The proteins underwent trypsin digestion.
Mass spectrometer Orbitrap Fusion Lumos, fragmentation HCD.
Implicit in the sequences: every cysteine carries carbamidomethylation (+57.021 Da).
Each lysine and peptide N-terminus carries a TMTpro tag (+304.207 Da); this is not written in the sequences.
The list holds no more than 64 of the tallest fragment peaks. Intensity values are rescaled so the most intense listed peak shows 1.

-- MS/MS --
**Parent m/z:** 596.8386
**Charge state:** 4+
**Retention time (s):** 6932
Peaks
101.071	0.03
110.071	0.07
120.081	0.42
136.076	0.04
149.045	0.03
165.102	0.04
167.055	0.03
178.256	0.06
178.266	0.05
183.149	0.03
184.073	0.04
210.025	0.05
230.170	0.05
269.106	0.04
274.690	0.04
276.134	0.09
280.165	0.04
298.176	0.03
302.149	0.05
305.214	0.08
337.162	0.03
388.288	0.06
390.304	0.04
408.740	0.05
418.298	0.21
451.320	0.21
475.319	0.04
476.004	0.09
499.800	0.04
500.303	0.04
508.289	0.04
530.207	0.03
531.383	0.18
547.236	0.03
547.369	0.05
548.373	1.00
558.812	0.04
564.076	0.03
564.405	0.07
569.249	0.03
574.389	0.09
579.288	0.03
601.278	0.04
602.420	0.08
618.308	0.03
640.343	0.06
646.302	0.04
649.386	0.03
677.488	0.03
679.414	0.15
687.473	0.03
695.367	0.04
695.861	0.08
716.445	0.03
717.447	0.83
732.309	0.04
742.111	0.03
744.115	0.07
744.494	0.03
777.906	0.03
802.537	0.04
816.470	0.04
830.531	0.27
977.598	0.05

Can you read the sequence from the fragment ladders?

Neutral precursor mass: 2383.325 Da, from m/z 596.8386 at charge 4+.

y-ion ladder, read starting at the C-terminus, from H2O plus a proton (19.018):
y1 451.320: +432.302 = K(+304.21)
y2 548.373: +97.053 = P
y3 679.414: +131.041 = M
y4 816.470: +137.056 = H
From the last y ion up to MH+: 1567.86 = a gap (residues unknown)

For the b series, read from the N-terminus and start from a proton (1.007):
b1 418.298: +417.291 = L/I with the terminal +304.21
b2 531.383: +113.085 = L/I
b3 602.420: +71.037 = A
b4 717.447: +115.027 = D
b5 830.531: +113.084 = L/I
b6 977.598: +147.067 = F

Across the two ladders, b 977.598 to the complement of y 816.470: 591.27 = a gap (residues unknown)

Sequence with mass gaps: LLADLF<gap 591.27>HMPK. Any L could be I.

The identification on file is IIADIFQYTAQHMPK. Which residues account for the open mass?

Gap 591.27 -> QYTAQ (591.265)
Its calculated mass is 2383.322 Da, and the precursor gives 2383.325.

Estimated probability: 0.99
Peak labels:
548.373,y2
717.447,b4
120.081,imm. F
830.531,b5
418.298,b1
451.320,y1
531.383,b2
679.414,y3
276.134,int(FQ)
305.214,tag ion
602.420,b3
695.861,y9-NH3++
110.071,imm. H
640.343,y8++
977.598,b6
408.740,y4++
816.470,y4
269.106,int(HM)
558.812,y7++
695.367,y9-H2O++
136.076,imm. Y
390.304,a1
274.690,y2++
508.289,y6++
802.537,a5
777.906,y10++
337.162,int(AQH)
101.071,imm. Q